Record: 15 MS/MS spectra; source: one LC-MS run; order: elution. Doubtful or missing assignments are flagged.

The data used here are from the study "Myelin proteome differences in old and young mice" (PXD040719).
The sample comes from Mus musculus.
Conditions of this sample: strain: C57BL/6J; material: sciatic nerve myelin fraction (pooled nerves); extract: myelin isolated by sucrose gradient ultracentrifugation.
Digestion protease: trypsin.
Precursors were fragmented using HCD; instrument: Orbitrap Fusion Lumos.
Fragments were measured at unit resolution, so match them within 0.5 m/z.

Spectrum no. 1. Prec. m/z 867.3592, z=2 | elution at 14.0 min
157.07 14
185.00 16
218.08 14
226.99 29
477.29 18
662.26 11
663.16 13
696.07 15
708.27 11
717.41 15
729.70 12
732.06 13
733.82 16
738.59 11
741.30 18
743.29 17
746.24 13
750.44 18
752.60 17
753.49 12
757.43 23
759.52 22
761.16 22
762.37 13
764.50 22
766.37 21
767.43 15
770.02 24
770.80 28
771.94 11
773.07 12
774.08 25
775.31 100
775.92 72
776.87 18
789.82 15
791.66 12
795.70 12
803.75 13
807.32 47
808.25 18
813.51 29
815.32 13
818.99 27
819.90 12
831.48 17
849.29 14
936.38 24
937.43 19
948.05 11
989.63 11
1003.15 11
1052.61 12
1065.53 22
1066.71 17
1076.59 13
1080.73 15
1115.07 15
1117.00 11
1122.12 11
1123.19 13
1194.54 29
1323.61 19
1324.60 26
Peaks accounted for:
477.29: y5
750.44: y8
807.32: y9
936.38: y10
1065.53: y11
1194.54: y12
1323.61: y13
775.31: y15^2+
818.99: y16^2+
185.00: b2
157.07: a2 or y1-18
808.25: y9 13C
1066.71: y11 13C
Match: PSPEEEEEGSGEGASSR
Confidence in the match: almost certain
Chemical formula: C67H104N20O34
Cleavages seen: 9 of 16
Order taken from the database: P3-E4, S10-E12, G13-R17

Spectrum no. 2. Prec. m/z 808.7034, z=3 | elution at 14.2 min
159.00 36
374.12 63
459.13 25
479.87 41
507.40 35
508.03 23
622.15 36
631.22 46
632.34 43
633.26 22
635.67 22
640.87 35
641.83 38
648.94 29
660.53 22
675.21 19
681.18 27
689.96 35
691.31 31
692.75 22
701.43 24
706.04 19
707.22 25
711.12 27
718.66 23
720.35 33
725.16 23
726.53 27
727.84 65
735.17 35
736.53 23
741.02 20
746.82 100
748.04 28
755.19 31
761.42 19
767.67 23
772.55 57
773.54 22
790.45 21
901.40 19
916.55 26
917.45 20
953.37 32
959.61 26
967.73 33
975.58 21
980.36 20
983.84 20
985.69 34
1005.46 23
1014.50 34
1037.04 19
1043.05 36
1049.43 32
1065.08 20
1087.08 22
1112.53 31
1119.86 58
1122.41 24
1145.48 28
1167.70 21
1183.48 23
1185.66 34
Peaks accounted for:
374.12: y4
916.55: y10
507.40: y11^2+
1183.48: y13
640.87: y14^2+
901.40: y20^2+
1119.86: y25^2+
959.61: b11
755.19: b17^2+
660.53: y15-18^2+
159.00: a2
Match: GEPGPQGHAGAQGPP[+15.9949]GPP[+15.9949]GNNGSP[+15.9949]GGK
Confidence in the match: less likely

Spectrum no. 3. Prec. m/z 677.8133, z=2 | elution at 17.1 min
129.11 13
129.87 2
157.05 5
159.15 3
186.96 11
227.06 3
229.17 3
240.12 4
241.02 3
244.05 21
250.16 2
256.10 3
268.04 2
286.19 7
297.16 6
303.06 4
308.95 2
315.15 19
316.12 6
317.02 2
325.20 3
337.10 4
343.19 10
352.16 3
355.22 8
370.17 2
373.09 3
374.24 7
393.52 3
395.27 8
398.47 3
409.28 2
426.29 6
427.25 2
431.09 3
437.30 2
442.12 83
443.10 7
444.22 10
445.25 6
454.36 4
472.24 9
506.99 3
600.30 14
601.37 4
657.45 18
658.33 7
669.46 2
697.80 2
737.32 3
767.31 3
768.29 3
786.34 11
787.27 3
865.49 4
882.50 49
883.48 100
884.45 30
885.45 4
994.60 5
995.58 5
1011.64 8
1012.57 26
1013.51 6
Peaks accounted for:
303.06: y2
374.24: y3
600.30: y5
657.45: y6
786.34: y7
883.48: y8
442.12: y8^2+
1012.57: y9
186.96: b2
244.05: b3
343.19: b4
472.24: b5
157.05: y1-18
286.19: y2-17
865.49: y8-18
325.20: b4-18
454.36: b5-18
737.32: b8-18
159.15: a2
315.15: a4
444.22: a5
601.37: y5 13C
658.33: y6 13C
787.27: y7 13C
884.45: y8 13C
1013.51: y9 13C
Match: GEGVEPQ[+0.9840]GPEAQR
Confidence in the match: almost certain
Chemical formula: C55H87N17O23
Cleavages seen: 9 of 12
Order taken from the database: G1-E2, P9-E10, Q12-R13

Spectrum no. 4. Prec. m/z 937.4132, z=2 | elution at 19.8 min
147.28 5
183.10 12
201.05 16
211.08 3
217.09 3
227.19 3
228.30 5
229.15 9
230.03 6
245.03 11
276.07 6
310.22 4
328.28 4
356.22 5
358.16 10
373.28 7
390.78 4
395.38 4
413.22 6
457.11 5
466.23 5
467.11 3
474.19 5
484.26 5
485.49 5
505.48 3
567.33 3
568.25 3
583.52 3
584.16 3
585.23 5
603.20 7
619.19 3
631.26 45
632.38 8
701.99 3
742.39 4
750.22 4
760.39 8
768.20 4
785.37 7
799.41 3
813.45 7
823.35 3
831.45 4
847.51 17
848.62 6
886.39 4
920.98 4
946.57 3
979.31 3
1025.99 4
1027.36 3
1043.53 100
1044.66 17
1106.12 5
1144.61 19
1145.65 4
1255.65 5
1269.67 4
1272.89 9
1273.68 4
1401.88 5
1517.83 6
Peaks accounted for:
147.28: y1
276.07: y2
631.26: y5
760.39: y6
847.51: y7
946.57: y8
1043.53: y9
1144.61: y10
1272.89: y11
823.35: y14^2+
229.15: b2
358.16: b3
831.45: b7
1027.36: b9
742.39: y6-18
1255.65: y11-17
211.08: b2-18
584.16: b5-18
585.23: b5-17
813.45: b7-18
201.05: a2
632.38: y5 13C
848.62: y7 13C
1044.66: y9 13C
1145.65: y10 13C
Match: EVEN[+0.9840]EQTPVSEPEEEK
Confidence in the match: more likely than not
Other contenders: EVENEQ[+0.9840]TPVSEPEEEK (less likely)
The site of the modification is ambiguous.

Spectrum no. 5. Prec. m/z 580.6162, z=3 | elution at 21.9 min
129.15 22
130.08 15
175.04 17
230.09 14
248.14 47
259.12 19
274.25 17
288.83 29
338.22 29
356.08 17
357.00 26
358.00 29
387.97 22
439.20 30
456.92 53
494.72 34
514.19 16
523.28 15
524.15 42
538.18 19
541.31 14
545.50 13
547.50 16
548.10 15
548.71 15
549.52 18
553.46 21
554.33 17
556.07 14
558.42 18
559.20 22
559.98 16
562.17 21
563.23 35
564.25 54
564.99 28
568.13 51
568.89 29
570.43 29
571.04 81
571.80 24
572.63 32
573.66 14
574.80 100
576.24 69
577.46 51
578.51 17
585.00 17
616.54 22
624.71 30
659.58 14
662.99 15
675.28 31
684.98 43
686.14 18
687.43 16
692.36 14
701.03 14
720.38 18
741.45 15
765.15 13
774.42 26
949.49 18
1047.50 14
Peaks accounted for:
175.04: y1
338.22: y2
439.20: y3
576.24: y4
288.83: y4^2+
675.28: y5
774.42: y6
616.54: y10^2+
684.98: y11^2+
456.92: y11^3+
741.45: y12^2+
494.72: y12^3+
259.12: b2
559.20: y4-17 or y9^2+
574.80: p-18^3+
Match: EEIHNN[+0.9840]VEVVHTYR
Confidence in the match: about even
Other contenders: EEIHN[+0.9840]NVEVVHTYR (about even)
The site of the modification is ambiguous.

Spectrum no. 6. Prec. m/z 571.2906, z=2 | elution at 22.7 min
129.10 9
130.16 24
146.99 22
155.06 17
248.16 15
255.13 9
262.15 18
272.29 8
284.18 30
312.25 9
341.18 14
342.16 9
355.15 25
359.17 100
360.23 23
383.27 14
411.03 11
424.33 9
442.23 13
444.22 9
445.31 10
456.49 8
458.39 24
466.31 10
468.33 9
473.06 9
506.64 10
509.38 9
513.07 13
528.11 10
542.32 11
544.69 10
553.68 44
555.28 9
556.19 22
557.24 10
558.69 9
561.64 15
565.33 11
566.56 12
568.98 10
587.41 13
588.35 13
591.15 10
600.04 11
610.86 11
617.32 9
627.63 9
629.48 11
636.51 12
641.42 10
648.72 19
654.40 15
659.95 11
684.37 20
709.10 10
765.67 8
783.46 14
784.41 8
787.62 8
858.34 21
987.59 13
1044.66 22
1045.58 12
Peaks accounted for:
146.99: y1
262.15: y2
359.17: y3
458.39: y4
587.41: y5
787.62: y7
858.34: y8
987.59: y9
1044.66: y10
155.06: b2
284.18: b3
355.15: b4
442.23: b5
555.28: b6
684.37: b7
783.46: b8
129.10: y1-18
130.16: y1-17
341.18: y3-18
360.23: y3 13C
784.41: b8 13C
1045.58: y10 13C
Match: PGEASIEVPDK
Confidence in the match: almost certain
Chemical formula: C49H80N12O19
Cleavages seen: 10 of 10
Order taken from the database: none

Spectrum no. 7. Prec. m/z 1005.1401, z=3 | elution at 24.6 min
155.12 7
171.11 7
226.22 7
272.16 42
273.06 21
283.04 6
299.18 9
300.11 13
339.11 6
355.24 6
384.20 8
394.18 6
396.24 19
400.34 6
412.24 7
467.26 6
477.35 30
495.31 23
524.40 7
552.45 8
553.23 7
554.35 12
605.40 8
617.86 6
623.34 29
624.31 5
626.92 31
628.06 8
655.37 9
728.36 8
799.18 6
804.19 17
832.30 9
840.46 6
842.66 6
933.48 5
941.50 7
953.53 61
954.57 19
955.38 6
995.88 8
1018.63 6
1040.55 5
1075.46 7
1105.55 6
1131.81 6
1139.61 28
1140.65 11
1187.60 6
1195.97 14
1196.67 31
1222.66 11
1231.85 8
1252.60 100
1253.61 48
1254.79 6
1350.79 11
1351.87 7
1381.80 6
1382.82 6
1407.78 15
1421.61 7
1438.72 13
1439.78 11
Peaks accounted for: no ion series assigned
Match: no reliable match

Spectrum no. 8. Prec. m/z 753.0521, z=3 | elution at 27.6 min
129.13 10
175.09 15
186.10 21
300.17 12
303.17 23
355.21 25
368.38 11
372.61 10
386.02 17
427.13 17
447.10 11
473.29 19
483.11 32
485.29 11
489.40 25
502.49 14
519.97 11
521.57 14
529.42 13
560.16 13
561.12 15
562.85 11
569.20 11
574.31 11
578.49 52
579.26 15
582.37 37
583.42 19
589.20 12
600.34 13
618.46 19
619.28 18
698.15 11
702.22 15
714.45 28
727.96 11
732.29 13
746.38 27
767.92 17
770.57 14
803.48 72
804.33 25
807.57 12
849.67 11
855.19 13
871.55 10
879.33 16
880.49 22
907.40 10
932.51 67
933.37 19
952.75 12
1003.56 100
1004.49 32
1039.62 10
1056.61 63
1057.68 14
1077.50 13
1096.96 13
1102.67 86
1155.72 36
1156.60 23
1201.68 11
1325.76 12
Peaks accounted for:
175.09: y1
303.17: y2
489.40: y4
618.46: y5
746.38: y6
803.48: y7
932.51: y8
1003.56: y9
502.49: y9^2+
1102.67: y10
1201.68: y11
355.21: b4
582.37: b6
770.57: b8
871.55: b9
1056.61: b11
1155.72: b12
578.49: b12^2+
1325.76: b14
727.96: b15^2+
600.34: y5-18
1039.62: b11-17
519.97: b11-18^2+
583.42: b6 13C
804.33: y7 13C
933.37: y8 13C
1004.49: y9 13C
1057.68: b11 13C
1156.60: b12 13C
Match: PSGLQVSTTGQVVAEGQESVQR
Confidence in the match: almost certain
Chemical formula: C93H157N29O36
Cleavages seen: 14 of 21
Order taken from the database: P1-L4, Q5-V6, S7-T8, G10-Q11, S19-V20

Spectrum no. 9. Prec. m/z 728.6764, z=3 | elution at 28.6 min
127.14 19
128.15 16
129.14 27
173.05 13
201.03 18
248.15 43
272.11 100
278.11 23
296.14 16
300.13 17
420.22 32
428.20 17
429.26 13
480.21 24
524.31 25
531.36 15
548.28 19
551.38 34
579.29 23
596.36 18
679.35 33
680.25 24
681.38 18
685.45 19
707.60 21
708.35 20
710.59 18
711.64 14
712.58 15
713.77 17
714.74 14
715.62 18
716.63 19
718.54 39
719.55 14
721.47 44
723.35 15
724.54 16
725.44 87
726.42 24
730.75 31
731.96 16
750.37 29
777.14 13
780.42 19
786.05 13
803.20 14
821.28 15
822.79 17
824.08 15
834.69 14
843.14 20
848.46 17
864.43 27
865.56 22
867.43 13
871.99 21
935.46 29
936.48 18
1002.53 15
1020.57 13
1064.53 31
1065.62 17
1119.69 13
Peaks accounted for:
420.22: y4
548.28: y5
679.35: y6
750.37: y7
864.43: y8
935.46: y9
1064.53: y10
725.44: b7
1020.57: b10
1119.69: b11
129.14: y1-18
480.21: b5-18
579.29: b6-18
1002.53: b10-18
551.38: b11-18^2+
708.35: b7-17 or b14-18^2+
726.42: b7 13C
936.48: y9 13C
1065.62: y10 13C
Match: EPAPCVQPPTVEANAMQTGDK isolated at M+1
Confidence in the match: almost certain
Chemical formula: C91H147N25O33S2
Cleavages seen: 9 of 20
Order taken from the database: E1-Q7, P8-T10, T18-K21

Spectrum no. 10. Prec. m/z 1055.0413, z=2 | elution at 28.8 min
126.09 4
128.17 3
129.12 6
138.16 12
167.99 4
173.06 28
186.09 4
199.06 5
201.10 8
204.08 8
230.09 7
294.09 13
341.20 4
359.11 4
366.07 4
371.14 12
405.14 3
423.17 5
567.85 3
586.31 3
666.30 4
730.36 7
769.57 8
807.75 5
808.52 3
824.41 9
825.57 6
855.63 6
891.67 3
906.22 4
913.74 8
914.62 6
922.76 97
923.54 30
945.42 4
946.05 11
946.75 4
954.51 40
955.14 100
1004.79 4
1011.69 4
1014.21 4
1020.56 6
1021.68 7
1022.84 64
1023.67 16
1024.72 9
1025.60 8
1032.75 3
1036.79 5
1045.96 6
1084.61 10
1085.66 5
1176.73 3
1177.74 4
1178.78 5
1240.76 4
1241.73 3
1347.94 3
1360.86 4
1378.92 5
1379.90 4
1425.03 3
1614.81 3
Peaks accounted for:
294.09: y2
423.17: y3
586.31: y4
730.36: y6
1084.61: y10
1240.76: y11
769.57: y14^2+
855.63: y16^2+
906.22: y17^2+
954.51: y18^2+
201.10: b2
1178.78: b12
1378.92: b14
129.12: y1-18
405.14: y3-18
666.30: b7-18
1360.86: b14-18
173.06: a2
371.14: a4
1085.66: y10 13C
1241.73: y11 13C
1379.90: b14 13C
Match: TVPTGDLALRPGTVSGYEM[+15.9949]K isolated at M+1
Confidence in the match: almost certain
Chemical formula: C91H150N24O31S
Cleavages seen: 11 of 19
Order taken from the database: T1-V2, G5-D6, L7-L9, P11-G12, T13-V14, S15-G16, M19-K20

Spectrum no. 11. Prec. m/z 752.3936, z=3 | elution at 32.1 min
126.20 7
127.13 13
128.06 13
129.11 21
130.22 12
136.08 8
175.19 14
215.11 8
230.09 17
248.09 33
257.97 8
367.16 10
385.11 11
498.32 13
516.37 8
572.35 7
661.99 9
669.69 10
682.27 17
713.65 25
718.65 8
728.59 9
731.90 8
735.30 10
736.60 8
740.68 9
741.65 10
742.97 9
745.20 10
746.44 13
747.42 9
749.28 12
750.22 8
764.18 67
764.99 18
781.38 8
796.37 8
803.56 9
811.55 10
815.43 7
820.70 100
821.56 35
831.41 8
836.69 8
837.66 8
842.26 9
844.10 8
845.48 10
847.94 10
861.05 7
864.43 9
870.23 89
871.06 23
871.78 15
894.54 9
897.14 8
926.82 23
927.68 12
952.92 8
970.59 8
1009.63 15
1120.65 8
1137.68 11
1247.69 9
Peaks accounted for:
175.19: y1
661.99: y12^2+
713.65: y13^2+
764.18: y14^2+
820.70: y15^2+
870.23: y16^2+
926.82: y17^2+
516.37: b5
736.60: b15^2+
861.05: y16-18^2+
385.11: b4-18 or y10^3+
811.55: y15-18^2+ or b8-18
746.44: p-18^3+
Match: EGDTLVLTCAVTGNPRPNQIR isolated at M+1
Confidence in the match: highly likely
Chemical formula: C94H160N30O32S
Cleavages seen: 8 of 20
Order taken from the database: E1-T4, A10-P15, R16-I20

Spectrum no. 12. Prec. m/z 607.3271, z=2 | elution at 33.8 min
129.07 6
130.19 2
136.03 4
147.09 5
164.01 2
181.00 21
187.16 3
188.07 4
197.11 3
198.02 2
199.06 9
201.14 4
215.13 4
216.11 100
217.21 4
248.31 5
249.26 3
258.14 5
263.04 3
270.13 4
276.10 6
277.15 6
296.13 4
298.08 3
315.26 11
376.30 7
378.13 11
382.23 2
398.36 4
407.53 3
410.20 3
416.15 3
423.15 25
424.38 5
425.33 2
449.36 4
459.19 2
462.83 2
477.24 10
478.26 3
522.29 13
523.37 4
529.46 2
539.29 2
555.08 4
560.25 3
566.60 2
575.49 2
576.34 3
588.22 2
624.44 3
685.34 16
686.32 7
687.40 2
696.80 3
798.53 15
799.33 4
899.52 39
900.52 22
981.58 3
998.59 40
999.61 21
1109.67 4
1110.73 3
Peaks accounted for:
147.09: y1
276.10: y2
423.15: y3
522.29: y4
685.34: y5
798.53: y6
899.52: y7
998.59: y8
216.11: b2
315.26: b3
416.15: b4
129.07: y1-18
258.14: y2-18
981.58: y8-17
1109.67: y9-17
199.06: b2-17
298.08: b3-17
188.07: a2
136.03: imm Y
523.37: y4 13C
686.32: y5 13C
900.52: y7 13C
999.61: y8 13C
1110.73: y9-17 13C
Match: SQVTLYVFEK
Confidence in the match: almost certain
Chemical formula: C57H88N12O17
Cleavages seen: 8 of 9
Order taken from the database: S1-Q2

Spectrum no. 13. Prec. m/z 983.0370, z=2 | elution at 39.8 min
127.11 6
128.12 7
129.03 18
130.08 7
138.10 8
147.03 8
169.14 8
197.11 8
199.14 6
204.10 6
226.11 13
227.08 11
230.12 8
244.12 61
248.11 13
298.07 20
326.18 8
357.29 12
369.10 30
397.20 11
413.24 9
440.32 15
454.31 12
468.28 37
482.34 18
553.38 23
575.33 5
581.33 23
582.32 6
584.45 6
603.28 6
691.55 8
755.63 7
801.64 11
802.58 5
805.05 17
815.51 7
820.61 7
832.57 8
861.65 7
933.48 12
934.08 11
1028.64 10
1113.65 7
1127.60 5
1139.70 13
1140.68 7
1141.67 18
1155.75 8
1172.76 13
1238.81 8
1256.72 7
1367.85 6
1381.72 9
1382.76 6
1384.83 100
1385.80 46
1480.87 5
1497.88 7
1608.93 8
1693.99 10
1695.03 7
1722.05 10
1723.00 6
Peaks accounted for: no ion series assigned
Match: unidentified

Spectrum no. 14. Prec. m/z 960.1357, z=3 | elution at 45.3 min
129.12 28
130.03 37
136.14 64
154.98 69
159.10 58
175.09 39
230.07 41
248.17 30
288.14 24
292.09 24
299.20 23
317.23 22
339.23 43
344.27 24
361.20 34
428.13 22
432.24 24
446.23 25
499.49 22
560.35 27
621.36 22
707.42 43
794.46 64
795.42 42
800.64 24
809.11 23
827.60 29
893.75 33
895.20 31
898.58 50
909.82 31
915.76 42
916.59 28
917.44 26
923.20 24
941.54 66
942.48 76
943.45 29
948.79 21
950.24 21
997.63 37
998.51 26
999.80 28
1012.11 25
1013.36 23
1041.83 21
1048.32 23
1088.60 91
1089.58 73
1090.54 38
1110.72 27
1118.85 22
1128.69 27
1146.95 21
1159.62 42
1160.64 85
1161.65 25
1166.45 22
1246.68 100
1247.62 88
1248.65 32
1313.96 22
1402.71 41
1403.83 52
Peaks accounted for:
175.09: y1
361.20: y2
432.24: y3
560.35: y4
707.42: y5
794.46: y6
941.54: y7
1088.60: y8
1159.62: y9
1246.68: y10
1402.71: y12
230.07: b3
317.23: b4
898.58: b9
997.63: b10
499.49: b10^2+
1128.69: b11
621.36: b12^2+
344.27: y2-17
299.20: b4-18
446.23: b5-18
136.14: imm Y
795.42: y6 13C
998.51: b10 13C
1089.58: y8 13C
1247.62: y10 13C
Match: SAASFFACLVMIAYGVSAFFSFQAWR isolated at M+1
Confidence in the match: almost certain
Chemical formula: C138H193N31O33S2
Cleavages seen: 17 of 25
Order taken from the database: S1-A3, F5-L9, A13-Y14, G15-V16

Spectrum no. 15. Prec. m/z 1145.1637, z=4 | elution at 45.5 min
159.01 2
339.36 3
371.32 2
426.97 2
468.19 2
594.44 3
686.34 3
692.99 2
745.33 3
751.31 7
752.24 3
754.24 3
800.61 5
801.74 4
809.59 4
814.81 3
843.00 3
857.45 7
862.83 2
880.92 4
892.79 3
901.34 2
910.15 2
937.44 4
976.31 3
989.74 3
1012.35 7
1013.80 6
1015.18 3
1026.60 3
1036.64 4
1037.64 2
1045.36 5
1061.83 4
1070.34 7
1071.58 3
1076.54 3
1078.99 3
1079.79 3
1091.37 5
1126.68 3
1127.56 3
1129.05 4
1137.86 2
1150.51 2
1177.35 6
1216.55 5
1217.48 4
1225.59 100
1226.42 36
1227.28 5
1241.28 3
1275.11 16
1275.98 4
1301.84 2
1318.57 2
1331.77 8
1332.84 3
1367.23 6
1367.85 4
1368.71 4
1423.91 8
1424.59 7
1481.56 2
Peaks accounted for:
1177.35: y20^2+
1225.59: y21^2+
1275.11: y22^2+
1331.77: y23^2+
751.31: b6
937.44: b7
1036.64: b8
1150.51: b9
1423.91: y25^2+ or y11-18
159.01: imm W
752.24: b6 13C
1037.64: b8 13C
Match: VEDPFYWVNPGVLTLIALVPTILLQ[+0.9840]VSVGLVFLFLQHRLR isolated at M+1
Confidence in the match: more likely than not
Other contenders: VEDPFYWVNPGVLTLIALVPTILLQVSVGLVFLFLQ[+0.9840]HRLR isolated at M+1 (less likely); VEDPFYWVNPGVLTLIALVPTILLQVSVGLVFLFLQHRLR isolated at M+2 (less likely)
A deamidated peptide is hard to tell from a heavier isotope of the unmodified one.